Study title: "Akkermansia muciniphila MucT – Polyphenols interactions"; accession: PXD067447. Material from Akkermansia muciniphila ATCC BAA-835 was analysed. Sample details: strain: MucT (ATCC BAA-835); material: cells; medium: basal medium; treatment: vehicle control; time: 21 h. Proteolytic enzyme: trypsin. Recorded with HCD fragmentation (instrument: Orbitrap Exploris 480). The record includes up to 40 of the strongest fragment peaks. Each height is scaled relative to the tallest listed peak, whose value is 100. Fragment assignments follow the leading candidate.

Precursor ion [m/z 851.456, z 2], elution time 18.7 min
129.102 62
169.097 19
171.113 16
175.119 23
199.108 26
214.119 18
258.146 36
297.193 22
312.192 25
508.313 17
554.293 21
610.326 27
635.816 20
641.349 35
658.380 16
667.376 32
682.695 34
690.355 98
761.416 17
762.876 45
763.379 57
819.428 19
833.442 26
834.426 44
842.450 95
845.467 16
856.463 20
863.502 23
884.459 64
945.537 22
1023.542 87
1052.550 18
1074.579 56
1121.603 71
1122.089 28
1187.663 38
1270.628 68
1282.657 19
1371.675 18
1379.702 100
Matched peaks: 175.12 (y1), 610.33 (b5-H2O), 658.38 (y11++), 761.42 (y6), 842.45 (prec-H2O++), 945.54 (y8), 1074.58 (y9), 1187.66 (y10)
Sequence: EQEKIEALKLESER, probability 0.90
Chemical formula: C72H124N20O27
Cleavages seen: 6 of 13
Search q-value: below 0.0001
Protein: Chaperone protein ClpB (clpB, B2UQD4)
Residues: 474-487
Residues whose order the peaks leave open: E1-E3, A7-L8, K9-E13
Apparently also in the isolation window: AAARQEASVPAKTPEELQQEELR (3+), giving 214.12 (b3), 884.46 (b9), 1052.55 (b11), 1270.63 (y10), 1371.68 (y11)